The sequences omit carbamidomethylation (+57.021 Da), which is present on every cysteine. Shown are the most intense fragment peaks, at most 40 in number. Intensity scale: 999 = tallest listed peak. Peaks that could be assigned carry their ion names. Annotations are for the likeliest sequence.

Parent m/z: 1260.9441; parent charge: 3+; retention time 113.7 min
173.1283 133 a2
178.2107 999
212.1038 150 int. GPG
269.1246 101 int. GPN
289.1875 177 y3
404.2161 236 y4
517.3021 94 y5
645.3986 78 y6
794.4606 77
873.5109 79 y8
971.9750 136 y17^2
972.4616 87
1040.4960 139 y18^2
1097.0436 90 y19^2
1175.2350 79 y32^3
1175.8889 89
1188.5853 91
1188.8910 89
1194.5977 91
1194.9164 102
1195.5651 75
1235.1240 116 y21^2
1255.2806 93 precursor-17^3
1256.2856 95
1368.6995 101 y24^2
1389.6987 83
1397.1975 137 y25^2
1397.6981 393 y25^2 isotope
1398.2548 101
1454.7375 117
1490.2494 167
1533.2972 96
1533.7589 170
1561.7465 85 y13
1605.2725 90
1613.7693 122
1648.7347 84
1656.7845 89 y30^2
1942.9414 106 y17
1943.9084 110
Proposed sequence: SLGPNSCSANGPGLYLIHGPNLYCYSDVEKLN[Deamidated]AAK
Posterior probability: 90%
Mods: deamidation on N32
Monoisotopic mass: 3779.7923 Da
Precursor mass error: +4.8 ppm
Share of listed intensity explained: 47%

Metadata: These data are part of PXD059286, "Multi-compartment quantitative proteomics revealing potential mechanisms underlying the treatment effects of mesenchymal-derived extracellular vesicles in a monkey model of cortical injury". Origin (species): Macaca mulatta. Aged female rhesus monkeys received a cortical injury to the hand area of primary motor cortex and were given intravenous vehicle (PBS) or mesenchymal stromal cell-derived extracellular vesicles; brain tissue, CSF and plasma proteomes were profiled over time. These runs are depleted plasma collected 14 days after injury, before the second infusion, from six monkeys. Experimental condition: material: depleted plasma; health: cortical injury of primary motor cortex; time: 14 days after injury (before second infusion). Proteins were subjected to digestion with trypsin. Instrument: Orbitrap Fusion Lumos, HCD.